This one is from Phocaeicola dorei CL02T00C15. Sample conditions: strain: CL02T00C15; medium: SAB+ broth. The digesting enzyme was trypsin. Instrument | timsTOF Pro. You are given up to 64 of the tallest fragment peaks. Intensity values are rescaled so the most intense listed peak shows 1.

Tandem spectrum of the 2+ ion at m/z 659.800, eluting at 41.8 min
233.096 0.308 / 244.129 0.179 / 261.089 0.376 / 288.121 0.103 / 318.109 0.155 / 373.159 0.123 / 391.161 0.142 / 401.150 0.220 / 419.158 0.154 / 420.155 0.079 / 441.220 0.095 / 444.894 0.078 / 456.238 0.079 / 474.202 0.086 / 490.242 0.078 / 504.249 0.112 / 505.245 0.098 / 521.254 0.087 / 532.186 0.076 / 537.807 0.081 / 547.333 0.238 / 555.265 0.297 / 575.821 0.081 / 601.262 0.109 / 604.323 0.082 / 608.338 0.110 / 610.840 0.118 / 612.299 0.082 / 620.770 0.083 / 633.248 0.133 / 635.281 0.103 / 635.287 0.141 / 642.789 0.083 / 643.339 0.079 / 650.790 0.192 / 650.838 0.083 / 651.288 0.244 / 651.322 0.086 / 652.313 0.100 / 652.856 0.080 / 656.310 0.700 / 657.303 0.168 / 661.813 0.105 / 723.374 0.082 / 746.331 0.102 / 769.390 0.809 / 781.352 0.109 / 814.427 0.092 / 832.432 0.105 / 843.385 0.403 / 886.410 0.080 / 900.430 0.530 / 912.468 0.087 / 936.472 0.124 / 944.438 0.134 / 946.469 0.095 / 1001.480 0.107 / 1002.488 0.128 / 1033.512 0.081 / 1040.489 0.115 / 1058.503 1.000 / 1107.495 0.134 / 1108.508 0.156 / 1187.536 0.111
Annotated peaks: y3 +YMK = 441.220; y4 +N = 555.265; y5 +T = 656.310; y6 +L = 769.390; y7 +M = 900.430; y8 +T = 1001.480; y9 +G = 1058.503; y10 +E = 1187.536; b2 +ME = 261.089; b3 +G = 318.109; b4 +T = 419.158; y9-H2O = 1040.489; b4-H2O = 401.150; b5-H2O = 532.186; b7-H2O = 746.331; a2 = 233.096; a4 = 391.161; prec-H2O^2 = 650.790; prec-NH3^2 = 651.288; int EGT = 288.121; y8 13C = 1002.488
Peptide candidates: {"MEGTMLTNYMK": "secure, 99%"}
Chemical formula: C55H91N13O18S3 | Calculated monoisotopic mass: 1317.5767 Da | Explained intensity: 55% | Cleavages seen: 8 of 10 | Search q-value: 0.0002 | Order not fixed by the main ion series: Y9-K11